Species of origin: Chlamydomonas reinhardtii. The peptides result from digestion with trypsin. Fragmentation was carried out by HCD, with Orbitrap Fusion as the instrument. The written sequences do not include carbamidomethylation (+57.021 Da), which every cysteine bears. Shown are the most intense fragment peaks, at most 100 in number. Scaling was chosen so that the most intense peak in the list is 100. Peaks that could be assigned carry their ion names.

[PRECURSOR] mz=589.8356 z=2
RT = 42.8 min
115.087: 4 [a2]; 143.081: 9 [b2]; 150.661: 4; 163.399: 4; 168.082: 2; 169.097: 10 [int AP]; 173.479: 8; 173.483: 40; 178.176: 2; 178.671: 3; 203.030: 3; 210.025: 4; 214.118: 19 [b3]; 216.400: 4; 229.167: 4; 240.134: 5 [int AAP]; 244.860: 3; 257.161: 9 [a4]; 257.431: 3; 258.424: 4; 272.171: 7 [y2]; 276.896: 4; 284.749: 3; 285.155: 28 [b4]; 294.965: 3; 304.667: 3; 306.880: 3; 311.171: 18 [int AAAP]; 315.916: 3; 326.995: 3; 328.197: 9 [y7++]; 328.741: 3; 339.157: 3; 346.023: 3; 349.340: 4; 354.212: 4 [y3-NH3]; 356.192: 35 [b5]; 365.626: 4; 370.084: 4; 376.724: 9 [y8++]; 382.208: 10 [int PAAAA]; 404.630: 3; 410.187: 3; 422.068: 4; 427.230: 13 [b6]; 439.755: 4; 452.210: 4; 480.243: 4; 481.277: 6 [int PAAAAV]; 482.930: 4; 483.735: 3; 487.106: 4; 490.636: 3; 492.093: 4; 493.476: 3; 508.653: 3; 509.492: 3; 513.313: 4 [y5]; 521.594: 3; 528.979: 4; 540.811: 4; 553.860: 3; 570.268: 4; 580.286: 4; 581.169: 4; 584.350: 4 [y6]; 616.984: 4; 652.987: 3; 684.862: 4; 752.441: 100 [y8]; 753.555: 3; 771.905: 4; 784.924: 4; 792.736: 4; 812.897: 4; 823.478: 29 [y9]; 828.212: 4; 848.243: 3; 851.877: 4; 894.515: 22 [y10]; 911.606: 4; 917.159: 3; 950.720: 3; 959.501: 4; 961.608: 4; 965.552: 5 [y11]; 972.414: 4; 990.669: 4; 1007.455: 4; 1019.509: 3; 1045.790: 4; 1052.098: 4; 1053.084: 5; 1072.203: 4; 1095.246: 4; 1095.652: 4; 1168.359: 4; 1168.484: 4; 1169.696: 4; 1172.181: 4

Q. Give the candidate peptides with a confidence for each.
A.
* AAAAAAPAAAAVPR, near certain, 99%

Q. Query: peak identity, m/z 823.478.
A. Identity of m/z 823.478: y9 - the last 9 residues (APAAAAVPR), charge 1+.

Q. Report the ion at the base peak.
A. Identity of m/z 752.441: y8 - the last 8 residues (PAAAAVPR), charge 1+.